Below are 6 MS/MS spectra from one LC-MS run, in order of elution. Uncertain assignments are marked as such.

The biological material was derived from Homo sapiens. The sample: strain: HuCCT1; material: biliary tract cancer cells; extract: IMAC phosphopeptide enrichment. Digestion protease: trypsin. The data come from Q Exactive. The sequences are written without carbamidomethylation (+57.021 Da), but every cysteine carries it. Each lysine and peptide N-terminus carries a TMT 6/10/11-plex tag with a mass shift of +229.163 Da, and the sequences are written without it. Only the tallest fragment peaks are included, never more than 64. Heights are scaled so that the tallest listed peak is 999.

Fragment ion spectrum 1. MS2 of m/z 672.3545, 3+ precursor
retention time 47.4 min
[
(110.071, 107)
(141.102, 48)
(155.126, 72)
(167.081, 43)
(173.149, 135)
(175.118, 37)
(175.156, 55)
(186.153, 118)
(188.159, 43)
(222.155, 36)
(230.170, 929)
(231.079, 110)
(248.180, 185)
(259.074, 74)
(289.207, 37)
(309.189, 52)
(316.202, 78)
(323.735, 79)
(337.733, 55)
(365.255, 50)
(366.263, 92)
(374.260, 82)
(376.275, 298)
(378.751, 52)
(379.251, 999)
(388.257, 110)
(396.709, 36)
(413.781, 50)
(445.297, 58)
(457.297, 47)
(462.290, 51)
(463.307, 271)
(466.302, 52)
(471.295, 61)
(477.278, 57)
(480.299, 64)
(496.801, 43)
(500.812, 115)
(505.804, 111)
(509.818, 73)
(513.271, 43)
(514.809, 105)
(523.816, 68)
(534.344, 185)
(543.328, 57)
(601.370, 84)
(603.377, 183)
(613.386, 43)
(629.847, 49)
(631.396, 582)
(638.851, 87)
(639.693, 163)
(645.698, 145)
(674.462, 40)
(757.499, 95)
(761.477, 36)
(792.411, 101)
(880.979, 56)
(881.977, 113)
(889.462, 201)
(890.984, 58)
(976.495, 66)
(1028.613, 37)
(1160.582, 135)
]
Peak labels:
m/z 376.275: y1 +K
m/z 463.307: y2 +S
m/z 534.344: y3 +A
m/z 631.396: y4 +P
m/z 316.202: y4²⁺
m/z 674.462: b2 +SK
m/z 337.733: b2²⁺
m/z 445.297: y2-H2O
m/z 613.386: y4-H2O
m/z 757.499: b3-H3PO4
m/z 379.251: b3-H3PO4²⁺
m/z 471.295: b5-H3PO4²⁺
m/z 1028.613: b6-H3PO4
m/z 514.809: b6-H3PO4²⁺
m/z 289.207: a1
m/z 230.170: tag ion
Candidate peptides:
- SKT(+79.97)PSSPCPASK at M+1: 0.65
- SKTPSS(+79.97)PCPASK at M+1: 0.20
- SKTPS(+79.97)SPCPASK at M+1: 0.05

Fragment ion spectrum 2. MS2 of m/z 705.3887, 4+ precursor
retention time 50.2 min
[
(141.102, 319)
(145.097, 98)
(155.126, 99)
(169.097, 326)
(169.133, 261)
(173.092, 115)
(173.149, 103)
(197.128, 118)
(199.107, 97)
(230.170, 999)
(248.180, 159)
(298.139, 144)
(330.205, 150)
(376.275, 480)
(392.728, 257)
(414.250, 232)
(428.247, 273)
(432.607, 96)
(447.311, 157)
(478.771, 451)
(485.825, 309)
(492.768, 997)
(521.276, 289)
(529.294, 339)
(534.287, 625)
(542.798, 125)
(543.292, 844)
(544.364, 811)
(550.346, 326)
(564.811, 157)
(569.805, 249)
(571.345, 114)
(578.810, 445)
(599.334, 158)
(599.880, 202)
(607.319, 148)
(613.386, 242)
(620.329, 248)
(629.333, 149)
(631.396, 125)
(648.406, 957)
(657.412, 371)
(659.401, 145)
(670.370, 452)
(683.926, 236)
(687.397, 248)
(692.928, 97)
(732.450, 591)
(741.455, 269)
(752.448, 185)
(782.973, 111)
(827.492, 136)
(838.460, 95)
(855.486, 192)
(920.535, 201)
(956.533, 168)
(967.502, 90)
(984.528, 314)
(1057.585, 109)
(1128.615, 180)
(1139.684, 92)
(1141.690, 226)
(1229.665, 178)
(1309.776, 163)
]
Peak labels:
m/z 376.275: y1 +K
m/z 447.311: y2 +A
m/z 544.364: y3 +P
m/z 631.396: y4 +S
m/z 657.412: y8²⁺
m/z 692.928: y9²⁺ +A
m/z 741.455: y10²⁺ +P
m/z 827.492: y12²⁺ +AT
m/z 613.386: y4-H2O
m/z 485.825: y5-H2O²⁺
m/z 550.346: y6-H2O²⁺
m/z 599.880: y7-H2O²⁺
m/z 648.406: y8-H2O²⁺
m/z 683.926: y9-H2O²⁺
m/z 732.450: y10-H2O²⁺
m/z 782.973: y11-H2O²⁺
m/z 298.139: internal PAE
m/z 230.170: tag ion
Candidate peptides:
- M(+15.99)SETAPAETATPAPVEKSPAK at M+2: 0.90

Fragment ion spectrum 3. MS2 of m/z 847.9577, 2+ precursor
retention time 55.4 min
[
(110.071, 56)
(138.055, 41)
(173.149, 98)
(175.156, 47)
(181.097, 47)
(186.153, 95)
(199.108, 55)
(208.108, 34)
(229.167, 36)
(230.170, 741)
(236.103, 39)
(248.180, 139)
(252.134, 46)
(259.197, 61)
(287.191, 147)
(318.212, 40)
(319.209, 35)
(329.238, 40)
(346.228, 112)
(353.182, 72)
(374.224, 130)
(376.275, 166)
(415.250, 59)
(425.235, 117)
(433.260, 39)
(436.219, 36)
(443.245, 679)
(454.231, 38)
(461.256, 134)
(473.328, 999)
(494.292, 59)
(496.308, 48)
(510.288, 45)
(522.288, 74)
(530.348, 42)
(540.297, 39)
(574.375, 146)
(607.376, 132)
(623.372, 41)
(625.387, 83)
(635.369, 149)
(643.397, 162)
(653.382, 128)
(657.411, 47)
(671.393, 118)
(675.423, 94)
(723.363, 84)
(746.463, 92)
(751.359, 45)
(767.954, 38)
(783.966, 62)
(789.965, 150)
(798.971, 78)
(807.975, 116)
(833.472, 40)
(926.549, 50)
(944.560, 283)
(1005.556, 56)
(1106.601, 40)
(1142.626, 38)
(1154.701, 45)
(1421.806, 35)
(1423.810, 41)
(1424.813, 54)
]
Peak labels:
m/z 376.275: y1 +K
m/z 473.328: y2 +P
m/z 574.375: y3 +T
m/z 675.423: y4 +T
m/z 746.463: y5 +A
m/z 944.560: y7 +PT
m/z 1154.701: y9 +PL
m/z 287.191: b1 +G
m/z 374.224: b2 +S
m/z 751.359: b5 +S(+79.97)PL
m/z 657.411: y4-H2O
m/z 415.250: y6-H2O²⁺
m/z 926.549: y7-H2O
m/z 443.245: b3-H3PO4
m/z 540.297: b4-H3PO4
m/z 653.382: b5-H3PO4
m/z 259.197: a1
m/z 346.228: a2
m/z 723.363: a5
m/z 798.971: precursor-H3PO4²⁺
m/z 181.097: internal PT-H2O
m/z 199.108: internal PT
m/z 230.170: tag ion
Candidate peptides:
- GSS(+79.97)PLPTATTPK: 0.99

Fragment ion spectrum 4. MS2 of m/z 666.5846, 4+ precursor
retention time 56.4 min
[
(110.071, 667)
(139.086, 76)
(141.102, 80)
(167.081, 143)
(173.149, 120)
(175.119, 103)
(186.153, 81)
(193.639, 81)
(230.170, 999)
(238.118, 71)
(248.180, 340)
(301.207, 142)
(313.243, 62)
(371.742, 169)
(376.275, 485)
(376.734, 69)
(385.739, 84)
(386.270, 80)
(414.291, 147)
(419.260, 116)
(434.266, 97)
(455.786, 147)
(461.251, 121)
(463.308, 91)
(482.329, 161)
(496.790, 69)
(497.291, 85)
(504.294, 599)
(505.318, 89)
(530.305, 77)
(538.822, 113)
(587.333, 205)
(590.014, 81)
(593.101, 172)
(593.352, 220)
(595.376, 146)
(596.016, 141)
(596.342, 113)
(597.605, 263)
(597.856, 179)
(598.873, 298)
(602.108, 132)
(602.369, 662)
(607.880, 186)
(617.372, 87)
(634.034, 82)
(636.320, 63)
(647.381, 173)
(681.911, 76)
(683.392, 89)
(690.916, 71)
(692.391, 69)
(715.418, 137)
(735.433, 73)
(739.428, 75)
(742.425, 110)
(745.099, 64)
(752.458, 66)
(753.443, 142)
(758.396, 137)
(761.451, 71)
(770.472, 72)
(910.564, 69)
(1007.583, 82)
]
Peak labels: none made
Candidate peptides: not identified

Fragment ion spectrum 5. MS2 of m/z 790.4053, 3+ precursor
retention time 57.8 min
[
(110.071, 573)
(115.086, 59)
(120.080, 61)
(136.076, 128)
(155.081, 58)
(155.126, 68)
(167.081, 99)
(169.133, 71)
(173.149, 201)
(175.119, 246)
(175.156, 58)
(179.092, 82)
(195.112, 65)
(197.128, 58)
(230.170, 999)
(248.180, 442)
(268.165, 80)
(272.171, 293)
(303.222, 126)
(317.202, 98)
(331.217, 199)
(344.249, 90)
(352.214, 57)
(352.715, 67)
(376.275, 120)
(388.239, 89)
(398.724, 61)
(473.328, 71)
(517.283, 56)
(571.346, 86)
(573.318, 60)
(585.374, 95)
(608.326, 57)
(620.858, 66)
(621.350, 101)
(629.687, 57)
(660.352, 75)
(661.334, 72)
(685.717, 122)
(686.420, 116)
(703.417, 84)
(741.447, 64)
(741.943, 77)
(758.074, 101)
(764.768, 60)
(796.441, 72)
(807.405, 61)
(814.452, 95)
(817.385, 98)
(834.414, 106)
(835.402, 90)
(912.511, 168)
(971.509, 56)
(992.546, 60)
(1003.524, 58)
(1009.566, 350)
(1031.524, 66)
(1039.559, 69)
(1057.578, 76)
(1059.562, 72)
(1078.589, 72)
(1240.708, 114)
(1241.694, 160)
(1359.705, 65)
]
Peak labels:
m/z 175.119: y1 +R
m/z 272.171: y2 +P
m/z 317.202: b1 +S
m/z 388.239: b2 +A
m/z 573.318: b4 +QG
m/z 660.352: b5 +S
m/z 834.414: b7 +SS
m/z 1240.708: y9-H3PO4
m/z 620.858: y9-H3PO4²⁺
m/z 661.334: y9-NH3²⁺
m/z 817.385: b7-NH3
m/z 230.170: tag ion
Candidate peptides:
- SAQGSSSPVPSMVQKS(+79.97)PR at M+1: 0.50
- SAQ(+0.98)GSSSPVPSMVQKS(+79.97)PR: 0.30
- SAQGSSSPVPSMVQ(+0.98)KS(+79.97)PR: 0.10
- SAQGSSSPVPS(+79.97)MVQKSPR at M+1: 0.05

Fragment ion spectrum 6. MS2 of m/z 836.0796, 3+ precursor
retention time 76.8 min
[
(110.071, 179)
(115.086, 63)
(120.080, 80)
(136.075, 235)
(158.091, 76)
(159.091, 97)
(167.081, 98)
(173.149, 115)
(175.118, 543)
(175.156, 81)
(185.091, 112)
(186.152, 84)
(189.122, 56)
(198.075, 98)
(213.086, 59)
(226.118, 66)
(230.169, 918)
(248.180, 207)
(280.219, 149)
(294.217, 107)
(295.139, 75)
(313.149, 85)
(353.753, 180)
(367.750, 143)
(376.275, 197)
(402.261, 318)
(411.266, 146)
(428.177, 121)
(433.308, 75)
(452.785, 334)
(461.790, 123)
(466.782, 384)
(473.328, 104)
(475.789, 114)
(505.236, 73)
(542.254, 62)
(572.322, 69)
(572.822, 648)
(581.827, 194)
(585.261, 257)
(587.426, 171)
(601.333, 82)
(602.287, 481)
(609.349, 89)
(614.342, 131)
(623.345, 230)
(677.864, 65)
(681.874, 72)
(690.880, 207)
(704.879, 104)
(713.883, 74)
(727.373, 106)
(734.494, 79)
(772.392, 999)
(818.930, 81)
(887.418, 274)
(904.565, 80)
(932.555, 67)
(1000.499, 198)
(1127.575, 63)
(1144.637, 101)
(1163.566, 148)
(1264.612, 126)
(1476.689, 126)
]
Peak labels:
m/z 175.118: y1 +R
m/z 505.236: y4 +SQD
m/z 602.287: y5 +P
m/z 772.392: y7 +GL
m/z 887.418: y8 +D
m/z 1000.499: y9 +I
m/z 1163.566: y10 +Y
m/z 587.426: b1 +K
m/z 294.217: b1²⁺
m/z 734.494: b2 +F
m/z 367.750: b2²⁺
m/z 411.266: b3²⁺ +S
m/z 475.789: b4²⁺ +E
m/z 581.827: b6²⁺ +PN(+0.98)
m/z 158.091: y1-NH3
m/z 585.261: y5-NH3
m/z 402.261: b3-H2O²⁺
m/z 932.555: b4-H2O
m/z 466.782: b4-H2O²⁺
m/z 1144.637: b6-H2O
m/z 572.822: b6-H2O²⁺
m/z 623.345: b7-H3PO4²⁺
m/z 704.879: b8-H3PO4²⁺
m/z 818.930: b10-H3PO4²⁺
m/z 167.081: internal PS-H2O
m/z 185.091: internal PS
m/z 213.086: internal PN(+0.98)
m/z 295.139: internal PSQ-H2O
m/z 313.149: internal PSQ
m/z 428.177: internal PSQD
m/z 120.080: imm F
m/z 136.075: imm Y
m/z 230.169: tag ion
Candidate peptides:
- KFSEPN(+0.98)T(+79.97)YIDGLPSQDR: 0.90